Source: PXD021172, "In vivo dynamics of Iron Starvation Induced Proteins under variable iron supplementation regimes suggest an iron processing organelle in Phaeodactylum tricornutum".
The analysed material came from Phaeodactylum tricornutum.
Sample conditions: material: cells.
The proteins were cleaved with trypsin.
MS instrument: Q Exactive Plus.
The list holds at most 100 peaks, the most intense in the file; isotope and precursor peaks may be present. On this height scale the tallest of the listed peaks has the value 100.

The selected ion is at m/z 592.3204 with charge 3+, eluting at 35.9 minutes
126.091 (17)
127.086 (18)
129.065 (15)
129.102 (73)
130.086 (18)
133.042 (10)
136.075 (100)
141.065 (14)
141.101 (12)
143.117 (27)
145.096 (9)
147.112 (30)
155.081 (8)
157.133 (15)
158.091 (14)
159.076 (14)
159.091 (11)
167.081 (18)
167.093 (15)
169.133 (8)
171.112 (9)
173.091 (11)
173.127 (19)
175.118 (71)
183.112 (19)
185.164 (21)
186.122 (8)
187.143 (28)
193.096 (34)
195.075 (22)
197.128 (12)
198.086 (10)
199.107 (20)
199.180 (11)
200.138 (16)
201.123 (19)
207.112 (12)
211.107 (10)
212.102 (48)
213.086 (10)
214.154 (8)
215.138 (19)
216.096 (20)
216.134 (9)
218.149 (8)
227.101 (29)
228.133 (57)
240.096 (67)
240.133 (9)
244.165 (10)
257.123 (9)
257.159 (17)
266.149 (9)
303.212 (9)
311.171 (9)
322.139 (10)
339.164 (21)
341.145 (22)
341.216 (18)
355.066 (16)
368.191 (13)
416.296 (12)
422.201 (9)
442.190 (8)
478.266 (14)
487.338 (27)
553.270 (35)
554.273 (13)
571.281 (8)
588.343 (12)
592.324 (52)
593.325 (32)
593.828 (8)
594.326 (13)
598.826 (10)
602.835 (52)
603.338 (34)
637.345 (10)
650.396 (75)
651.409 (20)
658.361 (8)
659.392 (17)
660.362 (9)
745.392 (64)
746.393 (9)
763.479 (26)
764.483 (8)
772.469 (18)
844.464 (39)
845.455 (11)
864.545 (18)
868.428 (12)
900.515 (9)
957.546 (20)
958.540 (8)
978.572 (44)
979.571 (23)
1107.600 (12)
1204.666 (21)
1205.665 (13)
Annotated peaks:
  175.118 y1+
  303.212 y2+
  416.296 y3+
  487.338 y4+
  650.396 y5+
  763.479 y6+
  978.572 y8+
  1204.666 y10+
  602.835 y10++
  257.123 b2+
  571.281 b5+
  200.138 y3-NH3++
  240.096 b2-NH3+
  339.164 b3-NH3+
  553.270 b5-H2O+
  158.091 a1+
  341.145 int NPE
  442.190 int TNPE
  136.075 Y immonium
  554.273 b5-H2O+ M+1
  603.338 y10++ M+1
  764.483 y6+ M+1
  979.571 y8+ M+1
  1205.665 y10+ M+1
Sequences that fit:
1. [Carbamidomethyl]-QAVTNPENTLYAIKR (low, 50%)
2. something unlisted (low, 50%)
Neutral mass: 1773.939 Da